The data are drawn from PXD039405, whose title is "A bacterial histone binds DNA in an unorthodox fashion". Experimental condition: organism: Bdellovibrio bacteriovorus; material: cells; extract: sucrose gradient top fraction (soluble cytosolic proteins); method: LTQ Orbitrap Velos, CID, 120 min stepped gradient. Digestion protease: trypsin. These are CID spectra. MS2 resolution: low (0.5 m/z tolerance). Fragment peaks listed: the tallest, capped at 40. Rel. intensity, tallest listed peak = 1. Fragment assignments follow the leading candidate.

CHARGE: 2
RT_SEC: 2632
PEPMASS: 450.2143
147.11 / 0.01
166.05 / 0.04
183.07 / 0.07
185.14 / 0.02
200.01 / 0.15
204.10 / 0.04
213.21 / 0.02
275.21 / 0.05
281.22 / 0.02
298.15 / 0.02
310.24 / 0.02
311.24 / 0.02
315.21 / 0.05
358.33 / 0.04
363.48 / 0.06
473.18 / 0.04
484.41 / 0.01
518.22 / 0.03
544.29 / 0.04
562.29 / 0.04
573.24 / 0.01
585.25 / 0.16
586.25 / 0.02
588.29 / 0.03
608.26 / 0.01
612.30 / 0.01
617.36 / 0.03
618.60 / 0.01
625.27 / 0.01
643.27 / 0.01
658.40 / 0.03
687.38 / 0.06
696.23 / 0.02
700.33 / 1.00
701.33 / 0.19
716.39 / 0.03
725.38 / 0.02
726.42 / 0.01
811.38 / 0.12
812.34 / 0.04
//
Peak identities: 147.11 = y(1), 204.10 = y(2), 275.21 = y(3), 585.25 = y(5), 700.33 = y(6), 200.01 = b(2), 315.21 = b(3), 625.27 = b(5), 811.38 = y(7)-NH3, 183.07 = b(2)-NH3, 298.15 = b(3)-NH3, 586.25 = y(5) iso1, 701.33 = y(6) iso1, 812.34 = y(7)-NH3 iso1
Shortlist:
- AQDFYAGK (secure)
Formula: C41H58N10O13 | Precursor mass error: -4.9 ppm | Species: Bdellovibrio bacteriovorus | Measured neutral mass: 898.414 Da